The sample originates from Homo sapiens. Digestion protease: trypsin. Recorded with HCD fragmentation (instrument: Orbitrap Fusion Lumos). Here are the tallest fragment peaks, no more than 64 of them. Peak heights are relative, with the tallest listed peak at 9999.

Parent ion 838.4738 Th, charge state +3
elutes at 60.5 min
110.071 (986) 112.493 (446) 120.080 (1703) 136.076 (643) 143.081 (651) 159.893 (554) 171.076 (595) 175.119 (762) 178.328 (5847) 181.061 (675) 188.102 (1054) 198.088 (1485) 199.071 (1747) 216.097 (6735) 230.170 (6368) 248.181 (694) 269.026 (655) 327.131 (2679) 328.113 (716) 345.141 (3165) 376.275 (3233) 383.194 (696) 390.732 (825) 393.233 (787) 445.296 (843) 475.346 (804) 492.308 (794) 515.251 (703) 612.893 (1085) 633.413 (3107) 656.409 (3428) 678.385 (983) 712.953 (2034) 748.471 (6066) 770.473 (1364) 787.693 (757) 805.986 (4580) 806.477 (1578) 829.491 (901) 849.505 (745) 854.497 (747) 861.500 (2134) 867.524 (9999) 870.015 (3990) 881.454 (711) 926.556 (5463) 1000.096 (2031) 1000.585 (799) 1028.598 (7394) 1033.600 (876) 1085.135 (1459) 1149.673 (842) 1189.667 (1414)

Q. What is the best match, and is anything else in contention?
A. NTEIGFLQDALSK(tmt)PHGTVK(tmt)
Assignment confidence: very strong

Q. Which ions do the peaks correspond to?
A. 110.071 (imm H) | 120.080 (imm F) | 188.102 (a2) | 198.088 (b2-18) | 199.071 (b2-17) | 216.097 (b2) | 230.170 (cleaved tag) | 327.131 (b3-18) | 328.113 (b3-17) | 345.141 (b3) | 376.275 (y1) | 445.296 (int. SK(tmt)) | 475.346 (y2) | 515.251 (b5) | 612.893 (y7^2) | 633.413 (y4) | 656.409 (y8^2) | 712.953 (y9^2) | 748.471 (y10^2) | 770.473 (y5) | 805.986 (y11^2) | 849.505 (y6-18) | 861.500 (y12-17^2) | 867.524 (y6) | 870.015 (y12^2) | 926.556 (y13^2) | 1000.096 (y14^2) | 1028.598 (y15^2) | 1085.135 (y16^2) | 1149.673 (y17^2)